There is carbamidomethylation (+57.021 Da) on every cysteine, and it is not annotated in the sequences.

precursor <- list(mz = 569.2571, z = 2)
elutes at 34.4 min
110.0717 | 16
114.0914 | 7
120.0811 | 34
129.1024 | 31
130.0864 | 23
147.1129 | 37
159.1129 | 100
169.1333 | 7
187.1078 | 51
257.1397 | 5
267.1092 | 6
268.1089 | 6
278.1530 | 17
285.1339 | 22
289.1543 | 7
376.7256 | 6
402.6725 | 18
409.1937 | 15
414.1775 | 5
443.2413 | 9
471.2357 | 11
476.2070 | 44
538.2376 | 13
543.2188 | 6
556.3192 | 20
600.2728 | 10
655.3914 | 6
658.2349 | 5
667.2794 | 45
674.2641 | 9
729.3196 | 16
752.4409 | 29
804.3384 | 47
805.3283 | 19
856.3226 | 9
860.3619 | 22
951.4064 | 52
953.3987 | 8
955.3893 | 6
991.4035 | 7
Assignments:
* 147.1129 = y1
* 278.1530 = y2
* 409.1937 = y3
* 538.2376 = y4
* 667.2794 = y5
* 804.3384 = y6
* 402.6725 = y6++
* 951.4064 = y7
* 476.2070 = y7++
* 187.1078 = b2
* 471.2357 = b4
* 600.2728 = b5
* 729.3196 = b6
* 860.3619 = b7
* 991.4035 = b8
* 129.1024 = y1-H2O
* 130.0864 = y1-NH3
* 159.1129 = a2
* 443.2413 = a4
* 257.1397 = int. FH-CO
* 267.1092 = int. HE
* 285.1339 = int. FH
* 414.1775 = int. FHE
* 543.2188 = int. FHEE
* 110.0717 = imm. H
* 120.0811 = imm. F
Best match: SVFHEEMMK
Confidence: 99%
Mods: none | Formula: C49H76N12O15S2 | Monoisotopic mass: 1136.4995 Da | Precursor error: +0.2 ppm | Bonds covered: 7 of 8 | Species: Homo sapiens | Residues the ladder does not order: S1-V2

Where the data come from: Sample source (organism): Homo sapiens. Fragmentation was done with HCD.